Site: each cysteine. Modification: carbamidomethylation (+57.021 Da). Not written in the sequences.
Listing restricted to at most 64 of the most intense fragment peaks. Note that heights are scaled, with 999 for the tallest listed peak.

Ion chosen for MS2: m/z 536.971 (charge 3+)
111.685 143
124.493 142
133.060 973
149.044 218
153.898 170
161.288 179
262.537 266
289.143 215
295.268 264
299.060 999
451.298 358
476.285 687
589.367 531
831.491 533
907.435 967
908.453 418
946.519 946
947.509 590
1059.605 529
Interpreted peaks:
476.285	y4
589.367	y5
831.491	y7
946.519	y8
1059.605	y9
Peptide: IALDHIDEIISTIR, probability 0.90
Chemical formula: C71H121N19O23
Monoisotopic mass: 1607.8883 Da
Share of listed intensity explained: 35%
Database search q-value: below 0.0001

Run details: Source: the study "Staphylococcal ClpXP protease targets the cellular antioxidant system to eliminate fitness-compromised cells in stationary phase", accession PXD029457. Sample organism: Staphylococcus aureus. Enzyme used for proteolysis: trypsin. Spectrometer: Orbitrap Fusion Lumos.